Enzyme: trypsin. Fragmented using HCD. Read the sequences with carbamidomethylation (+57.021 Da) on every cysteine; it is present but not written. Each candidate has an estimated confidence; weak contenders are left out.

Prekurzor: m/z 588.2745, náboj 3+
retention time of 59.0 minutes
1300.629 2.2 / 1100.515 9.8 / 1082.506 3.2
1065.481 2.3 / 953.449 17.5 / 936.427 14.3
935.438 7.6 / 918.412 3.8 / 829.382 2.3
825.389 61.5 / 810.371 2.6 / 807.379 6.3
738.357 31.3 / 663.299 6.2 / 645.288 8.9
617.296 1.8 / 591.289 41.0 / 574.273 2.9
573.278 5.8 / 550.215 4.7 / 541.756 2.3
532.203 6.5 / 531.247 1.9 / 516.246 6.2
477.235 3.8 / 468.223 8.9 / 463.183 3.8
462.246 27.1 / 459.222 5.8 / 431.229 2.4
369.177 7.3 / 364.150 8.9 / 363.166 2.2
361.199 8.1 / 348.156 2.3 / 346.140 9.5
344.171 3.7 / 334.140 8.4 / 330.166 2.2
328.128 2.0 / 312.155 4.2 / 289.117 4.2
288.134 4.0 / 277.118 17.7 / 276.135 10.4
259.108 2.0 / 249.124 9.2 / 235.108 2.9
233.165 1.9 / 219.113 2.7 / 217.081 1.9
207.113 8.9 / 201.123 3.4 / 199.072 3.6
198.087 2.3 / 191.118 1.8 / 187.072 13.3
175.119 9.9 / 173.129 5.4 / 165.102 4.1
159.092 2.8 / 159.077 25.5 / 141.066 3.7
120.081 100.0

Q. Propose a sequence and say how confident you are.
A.
1. DAFESLFQSFETWR - near certain

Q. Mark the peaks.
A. imm. F (120.081), y6+ (825.389), y4+ (591.289), y5+ (738.357), y3+ (462.246), a2+ (159.077), internal FE (277.118), y7+ (953.449), y7-NH3+ (936.427), b2+ (187.072), internal FQ (276.135), y1+ (175.119), y8+ (1100.515), internal FES-H2O (346.140), internal FE-CO (249.124), internal FES (364.150), b6-H2O+ (645.288), y7-H2O++ (468.223), internal SF-CO (207.113), b3+ (334.140), y2+ (361.199), y7-H2O+ (935.438), b5-H2O+ (532.203), y6-H2O+ (807.379), b6+ (663.299), y4-H2O+ (573.278), internal SL-CO (173.129), b5+ (550.215), internal ESL-H2O (312.155), internal TW (288.134), b4+ (463.183), internal FESL (477.235), y2-NH3+ (344.171), internal ES-H2O (199.072), internal SL (201.123), y8-H2O+ (1082.506), internal SF (235.108), imm. W (159.092), internal AF (219.113), b7+ (810.371), internal AFE (348.156), y8-H2O++ (541.756), internal ESL (330.166), internal FQS (363.166), y10+ (1300.629), internal FE-H2O (259.108), internal ES (217.081), internal AF-CO (191.118)

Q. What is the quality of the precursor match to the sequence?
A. The error is +1.0 ppm, given a calculated m/z of 588.2739.